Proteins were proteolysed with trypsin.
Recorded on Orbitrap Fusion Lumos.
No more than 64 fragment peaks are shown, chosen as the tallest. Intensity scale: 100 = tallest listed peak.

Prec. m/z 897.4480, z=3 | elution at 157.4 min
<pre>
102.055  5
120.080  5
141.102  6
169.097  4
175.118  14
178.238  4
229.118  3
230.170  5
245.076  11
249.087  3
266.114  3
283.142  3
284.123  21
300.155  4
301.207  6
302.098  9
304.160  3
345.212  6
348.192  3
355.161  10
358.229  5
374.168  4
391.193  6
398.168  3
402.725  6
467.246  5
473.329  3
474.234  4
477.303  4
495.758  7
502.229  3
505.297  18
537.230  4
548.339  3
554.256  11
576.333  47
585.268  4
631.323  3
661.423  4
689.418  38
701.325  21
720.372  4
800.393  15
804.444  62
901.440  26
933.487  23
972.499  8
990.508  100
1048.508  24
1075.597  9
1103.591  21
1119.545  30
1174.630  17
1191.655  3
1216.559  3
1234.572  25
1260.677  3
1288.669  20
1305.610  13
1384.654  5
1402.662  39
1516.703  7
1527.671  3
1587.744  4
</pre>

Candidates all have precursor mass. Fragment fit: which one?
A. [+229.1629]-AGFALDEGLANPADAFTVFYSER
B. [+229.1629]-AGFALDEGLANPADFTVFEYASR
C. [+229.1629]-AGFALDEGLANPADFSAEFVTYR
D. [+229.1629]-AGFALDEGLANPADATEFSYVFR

Answer: A, [+229.1629]-AGFALDEGLANPADAFTVFYSER. Matched b and y ions stand at 25 for A, 18 for B, 18 for C and 20 for D.

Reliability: 99%
What each peak is: imm. E = 102.055, imm. F = 120.080, int(PA-CO) = 141.102, int(PA) = 169.097, y1 = 175.118, int(LD) = 229.118, intact tag = 230.170, int(DE) = 245.076, int(ANP) = 283.142, int(PAD) = 284.123, int(ALD) = 300.155, b1 = 301.207, int(DEG) = 302.098, y2 = 304.160, int(FTV) = 348.192, int(PADA) = 355.161, b2 = 358.229, y3-NH3 = 374.168, y3 = 391.193, int(FYS) = 398.168, a3 = 477.303, int(PADAF) = 502.229, b3 = 505.297, y4-NH3 = 537.230, a4 = 548.339, y4 = 554.256, b4 = 576.333, a5 = 661.423, b5 = 689.418, y5 = 701.325, y6 = 800.393, b6 = 804.444, y7 = 901.440, b7 = 933.487, b8-H2O = 972.499, b8 = 990.508, y8 = 1048.508, a9 = 1075.597, b9 = 1103.591, y9 = 1119.545, b10 = 1174.630, y10-H2O = 1216.559, y10 = 1234.572, a11 = 1260.677, b11 = 1288.669, y11 = 1305.610, y12-H2O = 1384.654, y12 = 1402.662, y13 = 1516.703, y14 = 1587.744